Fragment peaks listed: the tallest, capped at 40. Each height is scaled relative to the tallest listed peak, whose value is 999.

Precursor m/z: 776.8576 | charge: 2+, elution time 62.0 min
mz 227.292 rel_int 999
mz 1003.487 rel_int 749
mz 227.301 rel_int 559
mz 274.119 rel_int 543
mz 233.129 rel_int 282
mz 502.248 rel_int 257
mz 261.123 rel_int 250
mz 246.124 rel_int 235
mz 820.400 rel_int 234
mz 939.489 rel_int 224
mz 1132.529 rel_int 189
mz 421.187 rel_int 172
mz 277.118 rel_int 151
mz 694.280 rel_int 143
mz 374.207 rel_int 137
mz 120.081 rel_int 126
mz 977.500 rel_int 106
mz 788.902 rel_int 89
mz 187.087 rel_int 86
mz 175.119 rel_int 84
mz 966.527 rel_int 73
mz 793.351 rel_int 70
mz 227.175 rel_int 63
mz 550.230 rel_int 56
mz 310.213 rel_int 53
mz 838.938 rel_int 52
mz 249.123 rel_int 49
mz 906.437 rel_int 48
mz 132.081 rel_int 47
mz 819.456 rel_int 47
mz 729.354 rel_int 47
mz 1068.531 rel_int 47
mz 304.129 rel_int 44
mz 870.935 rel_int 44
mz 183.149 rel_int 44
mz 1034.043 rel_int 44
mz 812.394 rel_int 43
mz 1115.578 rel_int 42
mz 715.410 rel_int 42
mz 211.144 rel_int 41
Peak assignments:
120.081 → imm(F)
175.119 → y1
183.149 → int(PL-CO)
211.144 → int(PL)
246.124 → a2
249.123 → int(FE-CO)
274.119 → b2
277.118 → int(FE)
310.213 → int(PLV)
421.187 → b3
502.248 → y8²⁺
550.230 → b4
694.280 → y5
729.354 → y6-CH4SO
793.351 → y6
906.437 → y7
939.489 → y8-CH4SO
1003.487 → y8
1068.531 → y9-CH4SO
1132.529 → y9
Proposed sequence: SWFEPLVEDM(+15.99)QR (confidence 99%)
Monoisotopic mass: 1551.7028 Da
Precursor error: -1.4 ppm
Intensity explained: 50%
Cleavages seen: 7 of 11
Protein's organism: Homo sapiens
Observed mass: 1551.701 Da

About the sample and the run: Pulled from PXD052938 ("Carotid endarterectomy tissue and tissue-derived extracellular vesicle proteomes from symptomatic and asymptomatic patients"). The sample under study is from Homo sapiens. The peptides come from proteins digested with trypsin. Mass spectrometer: Orbitrap Exploris 480. Fragmentation method: HCD.